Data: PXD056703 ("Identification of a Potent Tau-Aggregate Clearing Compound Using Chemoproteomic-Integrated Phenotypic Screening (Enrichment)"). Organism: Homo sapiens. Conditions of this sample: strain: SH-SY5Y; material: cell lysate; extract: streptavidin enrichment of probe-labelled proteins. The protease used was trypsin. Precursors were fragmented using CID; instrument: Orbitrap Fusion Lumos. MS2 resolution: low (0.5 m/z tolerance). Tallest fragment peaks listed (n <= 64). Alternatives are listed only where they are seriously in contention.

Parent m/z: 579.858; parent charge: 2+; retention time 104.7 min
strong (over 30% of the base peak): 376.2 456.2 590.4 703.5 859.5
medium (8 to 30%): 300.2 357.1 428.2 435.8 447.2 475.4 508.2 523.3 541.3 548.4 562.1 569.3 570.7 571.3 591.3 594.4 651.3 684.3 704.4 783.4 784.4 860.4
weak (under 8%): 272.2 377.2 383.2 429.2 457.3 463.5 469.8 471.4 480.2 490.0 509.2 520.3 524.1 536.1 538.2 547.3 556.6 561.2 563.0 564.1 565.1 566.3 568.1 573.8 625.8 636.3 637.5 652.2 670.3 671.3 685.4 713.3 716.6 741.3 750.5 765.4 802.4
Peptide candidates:
* LWGVIDVK[TMT6plex], 0.99
Theoretical neutral mass: 1157.7011 Da; Intensity explained: 65%; Bond coverage: 7 of 7; Organism: Homo sapiens; Neutral mass: 1157.701 Da; Stretches of unproven order: none
Fragment ions: 272.2 [a2] | 300.2 [b2] | 357.1 [b3] | 376.2 [y1] | 377.2 [y1 M+1] | 428.2 [a4] | 456.2 [b4] | 475.4 [y2] | 523.3 [y7++] | 541.3 [a5] | 569.3 [b5] | 570.7 [precursor-H2O++] | 590.4 [y3] | 591.3 [y3 M+1] | 684.3 [b6] | 703.5 [y4] | 704.4 [y4 M+1] | 765.4 [b7-H2O] | 783.4 [b7] | 784.4 [b7 M+1] | 802.4 [y5] | 859.5 [y6] | 860.4 [y6 M+1]